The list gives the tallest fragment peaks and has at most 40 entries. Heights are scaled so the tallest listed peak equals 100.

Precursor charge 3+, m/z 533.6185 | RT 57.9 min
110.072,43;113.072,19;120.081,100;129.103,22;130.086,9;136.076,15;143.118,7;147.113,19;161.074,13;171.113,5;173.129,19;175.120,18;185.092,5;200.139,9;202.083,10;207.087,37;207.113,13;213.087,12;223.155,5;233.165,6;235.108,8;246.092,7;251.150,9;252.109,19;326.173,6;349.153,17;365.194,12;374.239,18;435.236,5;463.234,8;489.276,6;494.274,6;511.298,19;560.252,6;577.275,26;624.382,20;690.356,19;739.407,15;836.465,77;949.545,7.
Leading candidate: IGMNSFLPDIHNIK, confident
Chemical formula: C72H115N19O20S
Monoisotopic mass: 1597.8286 Da
Share of listed intensity explained: 77%
Protein: Autotransporter domain-containing protein (HMPREF9195_01204, A0AA87NRW3)
Position in protein: 388-401
Order taken from the database: I1-G2, M3-F6, N12-I13
Matched peaks: y1 = 147.113, y3 = 374.239, y4 = 511.298, y5 = 624.382, y6 = 739.407, y7 = 836.465, y8 = 949.545, b2 = 171.113, y1-18 = 129.103, y1-17 = 130.086, y4-17 = 494.274, a2 = 143.118, int. PD-28 = 185.092, int. NS = 202.083, int. SF-28 = 207.113, int. PD = 213.087, int. IH-28 = 223.155, int. SF = 235.108, int. MN = 246.092, int. IH = 251.150, int. HN = 252.109, int. LPD = 326.173, int. NSF = 349.153, int. IHN = 365.194, int. PDIHN = 577.275, int. PDIHNI = 690.356, H immonium = 110.072, F immonium = 120.081

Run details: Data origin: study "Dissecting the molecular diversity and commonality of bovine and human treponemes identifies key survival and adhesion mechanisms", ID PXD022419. The sample: material: cell pellet. Digestion of the proteins employed trypsin. For these measurements the instrument was Q Exactive.